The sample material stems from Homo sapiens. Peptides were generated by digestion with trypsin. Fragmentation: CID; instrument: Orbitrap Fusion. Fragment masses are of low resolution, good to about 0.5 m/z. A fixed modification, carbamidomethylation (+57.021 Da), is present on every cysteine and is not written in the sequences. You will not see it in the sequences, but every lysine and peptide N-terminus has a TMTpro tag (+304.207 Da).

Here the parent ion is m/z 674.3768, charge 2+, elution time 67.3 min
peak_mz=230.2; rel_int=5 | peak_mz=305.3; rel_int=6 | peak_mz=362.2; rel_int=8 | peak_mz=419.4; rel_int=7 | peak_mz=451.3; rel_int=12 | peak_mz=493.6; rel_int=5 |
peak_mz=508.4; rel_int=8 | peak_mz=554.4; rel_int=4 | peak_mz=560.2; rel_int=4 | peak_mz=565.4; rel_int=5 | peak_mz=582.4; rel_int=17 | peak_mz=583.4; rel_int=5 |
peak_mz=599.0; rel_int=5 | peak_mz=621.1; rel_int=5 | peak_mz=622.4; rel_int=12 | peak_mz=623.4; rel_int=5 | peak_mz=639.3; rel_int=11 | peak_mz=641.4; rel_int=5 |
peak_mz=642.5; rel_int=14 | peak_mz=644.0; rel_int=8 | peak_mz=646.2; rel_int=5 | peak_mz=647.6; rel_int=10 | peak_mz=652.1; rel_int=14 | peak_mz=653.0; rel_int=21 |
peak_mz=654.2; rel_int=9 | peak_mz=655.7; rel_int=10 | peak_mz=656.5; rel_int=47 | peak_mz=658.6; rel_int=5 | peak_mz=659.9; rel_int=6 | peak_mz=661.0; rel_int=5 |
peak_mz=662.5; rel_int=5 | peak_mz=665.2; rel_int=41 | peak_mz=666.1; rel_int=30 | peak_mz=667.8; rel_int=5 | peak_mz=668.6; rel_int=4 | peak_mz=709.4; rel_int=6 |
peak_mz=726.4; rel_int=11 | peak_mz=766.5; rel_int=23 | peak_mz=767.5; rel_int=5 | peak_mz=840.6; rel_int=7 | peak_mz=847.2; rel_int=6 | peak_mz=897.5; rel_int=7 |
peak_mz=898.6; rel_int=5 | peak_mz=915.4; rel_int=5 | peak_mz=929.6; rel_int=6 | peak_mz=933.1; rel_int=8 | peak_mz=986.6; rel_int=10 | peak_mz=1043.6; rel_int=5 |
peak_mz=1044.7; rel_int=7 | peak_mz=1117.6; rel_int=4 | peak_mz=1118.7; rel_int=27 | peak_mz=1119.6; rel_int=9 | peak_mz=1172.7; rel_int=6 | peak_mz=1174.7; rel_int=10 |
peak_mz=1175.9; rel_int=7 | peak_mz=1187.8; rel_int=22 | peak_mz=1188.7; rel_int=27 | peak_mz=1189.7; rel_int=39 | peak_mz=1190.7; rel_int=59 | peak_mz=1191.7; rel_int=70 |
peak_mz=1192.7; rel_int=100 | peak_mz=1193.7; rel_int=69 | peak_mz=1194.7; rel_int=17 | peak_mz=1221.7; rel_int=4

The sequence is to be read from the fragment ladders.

At charge 2+, a precursor m/z of 674.3768 gives a neutral mass of 1346.739 Da.

y series | from C-terminus | start H2O + H+ (19.018):
y1 451.3: +432.3 = K(+304.21)
y2 508.4: +57.1 = G
y3 565.4: +57.0 = G
y4 622.4: +57.0 = G
y5 709.4: +87.0 = S
y6 766.5: +57.1 = G
y7 929.6: +163.1 = Y
y8 986.6: +57.0 = G
How far from the last y ion to MH+? 361.1 = G with the terminal +304.21

We read the b series from the N-terminus, starting from a proton (1.007):
b1 362.2: +361.2 = G with the terminal +304.21
b2 419.4: +57.2 = G
b3 582.4: +163.0 = Y
b4 639.3: +56.9 = G
b5 726.4: +87.1 = S
b? 840.6: +114.2 = a gap consistent with N, or G + G
b? 897.5: +56.9 = G
Gap from the last b ion to MH+ - H2O: 432.2 = K(+304.21)

Assigned peptide GGYGSGGGK, theoretical mass 1346.744 Da.

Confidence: very strong
Labelled peaks: 451.3 y1, 508.4 y2, 565.4 y3, 622.4 y4, 709.4 y5, 766.5 y6, 929.6 y7, 986.6 y8, 362.2 b1, 419.4 b2, 582.4 b3, 639.3 b4, 726.4 b5, 840.6 b7, 897.5 b8, 554.4 a3, 665.2 p-H2O++, 583.4 b3 13C, 623.4 y4 13C, 767.5 y6 13C